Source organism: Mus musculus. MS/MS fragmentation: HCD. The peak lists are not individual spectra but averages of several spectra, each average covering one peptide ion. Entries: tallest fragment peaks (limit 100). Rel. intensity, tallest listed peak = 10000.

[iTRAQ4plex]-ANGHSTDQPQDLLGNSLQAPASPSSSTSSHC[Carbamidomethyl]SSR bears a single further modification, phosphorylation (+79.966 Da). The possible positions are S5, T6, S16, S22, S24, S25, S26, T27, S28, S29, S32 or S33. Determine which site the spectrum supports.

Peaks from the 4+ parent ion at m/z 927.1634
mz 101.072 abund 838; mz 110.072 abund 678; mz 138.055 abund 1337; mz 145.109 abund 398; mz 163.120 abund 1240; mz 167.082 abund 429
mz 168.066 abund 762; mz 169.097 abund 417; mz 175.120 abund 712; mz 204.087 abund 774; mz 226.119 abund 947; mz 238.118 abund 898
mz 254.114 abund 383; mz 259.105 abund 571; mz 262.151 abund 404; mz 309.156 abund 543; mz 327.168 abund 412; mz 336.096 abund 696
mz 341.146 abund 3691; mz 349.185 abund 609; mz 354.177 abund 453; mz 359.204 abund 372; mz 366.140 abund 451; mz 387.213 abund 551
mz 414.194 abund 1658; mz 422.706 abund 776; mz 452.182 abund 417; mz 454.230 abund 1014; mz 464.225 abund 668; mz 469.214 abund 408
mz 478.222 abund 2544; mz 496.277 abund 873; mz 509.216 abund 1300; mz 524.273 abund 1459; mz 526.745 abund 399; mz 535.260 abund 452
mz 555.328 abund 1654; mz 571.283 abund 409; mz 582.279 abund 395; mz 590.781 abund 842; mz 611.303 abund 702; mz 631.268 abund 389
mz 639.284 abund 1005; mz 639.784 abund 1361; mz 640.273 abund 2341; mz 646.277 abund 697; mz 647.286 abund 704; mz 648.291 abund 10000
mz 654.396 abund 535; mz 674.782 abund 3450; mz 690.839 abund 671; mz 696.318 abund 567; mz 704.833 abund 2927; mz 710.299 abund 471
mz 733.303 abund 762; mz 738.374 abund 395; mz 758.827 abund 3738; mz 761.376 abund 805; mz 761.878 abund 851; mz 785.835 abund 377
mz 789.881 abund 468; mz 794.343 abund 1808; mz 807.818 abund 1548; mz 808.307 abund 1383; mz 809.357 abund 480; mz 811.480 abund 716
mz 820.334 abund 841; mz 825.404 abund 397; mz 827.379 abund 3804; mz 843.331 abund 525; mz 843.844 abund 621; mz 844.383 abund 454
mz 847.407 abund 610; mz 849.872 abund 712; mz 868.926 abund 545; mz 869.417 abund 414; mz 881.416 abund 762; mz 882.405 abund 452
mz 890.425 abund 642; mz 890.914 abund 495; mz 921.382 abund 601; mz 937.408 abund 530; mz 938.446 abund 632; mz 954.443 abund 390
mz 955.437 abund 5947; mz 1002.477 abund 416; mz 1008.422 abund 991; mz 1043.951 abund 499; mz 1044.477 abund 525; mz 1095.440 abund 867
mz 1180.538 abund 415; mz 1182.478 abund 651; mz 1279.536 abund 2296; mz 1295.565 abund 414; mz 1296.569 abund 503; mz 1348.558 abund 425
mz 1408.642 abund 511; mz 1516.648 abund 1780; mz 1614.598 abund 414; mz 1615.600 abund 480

The fragment evidence, y12++ at 640.273, y11 at 1182.478 and y12 at 1279.536, agrees with S22 but not with S24. Checked against y12++ at 640.273, y10 at 1095.440 and y12 at 1279.536: S22 fits, no fit for S25. S22 accounts for y12++ at 640.273, y9 at 1008.422 and y12 at 1279.536, which S26 cannot do. It is on S22, making the peptide [iTRAQ4plex]-ANGHSTDQPQDLLGNSLQAPAS[Phospho]PSSSTSSHC[Carbamidomethyl]SSR.

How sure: 99%
Assigned peaks:
175.120  y1
262.151  y2
349.185  y3
509.216  y4
646.277  y5
733.303  y6
820.334  y7
921.382  y8
1008.422  y9
1095.440  y10
1182.478  y11
1279.536  y12
640.273  y12++
1614.598  y15
807.818  y15++
843.331  y16++
387.213  b3
524.273  b4
611.303  b5
827.379  b7
414.194  b7++
955.437  b8
478.222  b8++
526.745  b9++
1180.538  b10
590.781  b10++
1295.565  b11
648.291  b11++
1408.642  b12
704.833  b12++
761.376  b13++
789.881  b14++
890.425  b16++
452.182  y8-H2O++
631.268  y12-H2O++
1348.558  y13-H3PO4
674.782  y13-H3PO4++
710.299  y14-H3PO4++
1516.648  y15-H3PO4
758.827  y15-H3PO4++
794.343  y16-H3PO4++
1043.951  y21-H3PO4++
809.357  b7-H2O
937.408  b8-H2O
469.214  b8-H2O++
639.284  b11-H2O++
639.784  b11-NH3++
696.318  b12-NH3++
881.416  b16-H2O++
1002.477  b18-NH3++
496.277  a4
169.097  int. AP
226.119  int. QP
259.105  int. GNS
336.096  int. PAS[Phospho]
341.146  int. DQP
354.177  int. QPQ
454.230  int. PQDL
101.072  imm(Q)
110.072  imm(H)
145.109  whole tag
761.878  b13++ 13C
808.307  y15++ 13C
843.844  y16++ 13C
890.914  b16++ 13C
1296.569  b11 13C
1615.600  y15 13C